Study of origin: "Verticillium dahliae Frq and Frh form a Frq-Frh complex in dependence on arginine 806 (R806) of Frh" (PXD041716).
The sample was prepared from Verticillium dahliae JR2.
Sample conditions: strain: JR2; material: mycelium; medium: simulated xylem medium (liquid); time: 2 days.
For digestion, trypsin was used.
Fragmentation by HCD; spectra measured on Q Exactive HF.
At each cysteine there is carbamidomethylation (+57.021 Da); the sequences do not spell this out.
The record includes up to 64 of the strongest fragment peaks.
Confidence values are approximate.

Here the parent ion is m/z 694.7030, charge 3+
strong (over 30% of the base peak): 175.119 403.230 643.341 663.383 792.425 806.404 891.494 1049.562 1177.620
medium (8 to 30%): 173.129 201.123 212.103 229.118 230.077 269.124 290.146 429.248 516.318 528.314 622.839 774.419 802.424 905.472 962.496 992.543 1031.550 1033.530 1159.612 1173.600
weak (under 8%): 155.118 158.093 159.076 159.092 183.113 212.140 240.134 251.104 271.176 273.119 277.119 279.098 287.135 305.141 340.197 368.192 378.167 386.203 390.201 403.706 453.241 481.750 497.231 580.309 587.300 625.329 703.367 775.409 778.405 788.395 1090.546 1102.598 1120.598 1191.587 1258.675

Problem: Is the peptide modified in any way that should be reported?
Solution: No, there is none to report.

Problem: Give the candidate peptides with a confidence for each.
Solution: KAASAVDYVGAGTVEFILDR [0.99]

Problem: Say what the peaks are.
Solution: y(1)-NH3 at 158.093, internal-AS at 159.076, internal-TV-CO at 173.129, y(1) at 175.119, b(2)-NH3 at 183.113, internal-TV at 201.123, internal-VE at 229.118, internal-DY-CO at 251.104, b(3) at 271.176, y(2)-NH3 at 273.119, internal-EF at 277.119, internal-DY at 279.098, internal-GAGT at 287.135, y(2) at 290.146, b(4)-H2O at 340.197, internal-VDY at 378.167, y(3)-NH3 at 386.203, internal-EFI at 390.201, y(3) at 403.230, b(8) 2+ at 403.706, b(5) at 429.248, b(9) 2+ at 453.241, b(10) 2+ at 481.750, y(4) at 516.318, b(6) at 528.314, y(11)-H2O 2+ at 580.309, b(13)-H2O 2+ at 587.300, b(7)-H2O at 625.329, b(7) at 643.341, y(5) at 663.383, y(6)-H2O at 774.419, a(8) at 778.405, b(8)-H2O at 788.395, y(6) at 792.425, b(8) at 806.404, y(7) at 891.494, b(9) at 905.472, b(10) at 962.496, y(8) at 992.543, y(9)-H2O at 1031.550, b(11) at 1033.530, y(9) at 1049.562, b(12) at 1090.546, y(10)-H2O at 1102.598, y(10) at 1120.598, y(11)-H2O at 1159.612, b(13)-H2O at 1173.600, y(11) at 1177.620, y(12)-H2O at 1258.675

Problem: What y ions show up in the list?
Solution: y1, y2, y3, y4, y5, y6, y7, y8, y9, y10 and y11.

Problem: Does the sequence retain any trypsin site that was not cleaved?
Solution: No cut occurred after K1, so the count is 1.

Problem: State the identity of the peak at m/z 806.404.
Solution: The ion b(8) gives the peak at m/z 806.404; it corresponds to the first 8 residues (KAASAVDY), charge 1+.

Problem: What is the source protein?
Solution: Methylcrotonoyl-CoA carboxylase subunit alpha (BJF96_g6294, A0A2J8FHI3), residues 294 to 313.